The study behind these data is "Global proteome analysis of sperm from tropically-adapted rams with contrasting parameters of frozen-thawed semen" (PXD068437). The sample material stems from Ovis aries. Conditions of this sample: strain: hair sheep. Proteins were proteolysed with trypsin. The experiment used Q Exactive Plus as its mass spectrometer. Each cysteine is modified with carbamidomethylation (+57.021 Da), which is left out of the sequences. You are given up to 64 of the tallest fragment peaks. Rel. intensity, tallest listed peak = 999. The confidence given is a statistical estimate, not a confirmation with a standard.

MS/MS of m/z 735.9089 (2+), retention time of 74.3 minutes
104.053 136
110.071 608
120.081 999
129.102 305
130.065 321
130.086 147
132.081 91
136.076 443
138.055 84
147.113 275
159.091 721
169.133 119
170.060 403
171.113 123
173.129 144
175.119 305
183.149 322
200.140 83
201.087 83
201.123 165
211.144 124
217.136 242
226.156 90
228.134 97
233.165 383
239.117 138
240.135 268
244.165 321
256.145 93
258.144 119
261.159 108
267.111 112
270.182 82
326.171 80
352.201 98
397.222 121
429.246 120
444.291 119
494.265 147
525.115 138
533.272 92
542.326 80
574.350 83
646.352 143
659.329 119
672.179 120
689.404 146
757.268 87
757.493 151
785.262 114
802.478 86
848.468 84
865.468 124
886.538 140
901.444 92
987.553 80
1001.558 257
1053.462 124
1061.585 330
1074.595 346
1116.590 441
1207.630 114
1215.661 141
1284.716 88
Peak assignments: 147.11 y1+, 244.17 y2+, 429.25 y4+, 542.33 y5+, 689.40 y6+, 802.48 y7+, 987.55 y9+, 1074.60 y10+, 1284.72 y12+, 397.22 b3+, 129.10 y1-H2O+, 130.09 y1-NH3+, 226.16 y2-H2O+, 256.15 a2+, 120.08 immonium F, 159.09 immonium W
Shortlist:
#1 WPISGQLFLGQPK (0.99)
Modifications: none | Intensity explained: 32% | Bonds covered: 9 of 12 | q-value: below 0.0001 | Precursor neutral mass: 1469.803 Da
Probable co-eluting peptide: GSLVDDESLIGVLR [z=2] - 175.12 y1+, 258.14 b3+, 444.29 y4+, 757.49 y7+, 886.54 y8+, 1001.56 y9+, 1116.59 y10+, 1215.66 y11+